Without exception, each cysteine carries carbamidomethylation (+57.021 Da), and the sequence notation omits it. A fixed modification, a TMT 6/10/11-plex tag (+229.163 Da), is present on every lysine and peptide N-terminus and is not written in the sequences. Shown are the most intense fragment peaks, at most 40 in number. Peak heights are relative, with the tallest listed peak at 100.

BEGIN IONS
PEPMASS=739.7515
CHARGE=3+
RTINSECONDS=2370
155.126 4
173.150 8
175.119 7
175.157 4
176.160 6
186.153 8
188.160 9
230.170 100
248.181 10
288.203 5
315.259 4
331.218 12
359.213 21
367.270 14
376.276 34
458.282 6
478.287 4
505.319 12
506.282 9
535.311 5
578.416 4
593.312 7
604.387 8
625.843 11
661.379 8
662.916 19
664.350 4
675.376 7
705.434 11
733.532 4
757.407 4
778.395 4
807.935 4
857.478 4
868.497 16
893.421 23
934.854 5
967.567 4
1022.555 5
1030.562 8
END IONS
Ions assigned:
- 376.276: y1+ +K
- 505.319: y2+ +E
- 604.387: y3+ +V
- 705.434: y4+ +T
- 868.497: y5+ +Y
- 967.567: y6+ +V
- 662.916: y7++ +K
- 359.213: b1+ +Q[Deamidated]
- 506.282: b2+ +F
- 593.312: b3+ +S
- 664.350: b4+ +A
- 778.395: b5+ +N
- 893.421: b6+ +D
- 625.843: b7++ +K
- 675.376: b8++ +V
- 331.218: a1+
- 478.287: a2+
- 230.170: intact tag
ID: Q[Deamidated]FSANDKVYTVEK [confident, 99%]
Elemental formula: C92[13C]12H164N19[15N]3O30 | Intensity explained: 69% | Backbone bonds with an ion: 12 of 12 | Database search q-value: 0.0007 | Protein match: Phosphoglucomutase-1 (Pgm1, Q9D0F9) | Protein positions: 458-470 | Taxon: Mus musculus | Neutral mass: 2216.233 Da | Order not shown by the fragments: none

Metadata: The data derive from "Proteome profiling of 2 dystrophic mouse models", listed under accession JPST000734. The sample originates from Mus musculus. Sample conditions: strain: C57BL/6 background; material: tibialis anterior muscle; health: mixed: healthy and Duchenne muscular dystrophy models; time: 16 weeks of age; multiplexed genotypes: wild type, mdx, mdx52 (3 mice each); fraction: IEF fraction 59. Proteins were digested with trypsin. The spectra come from Q Exactive, and fragmentation was by HCD.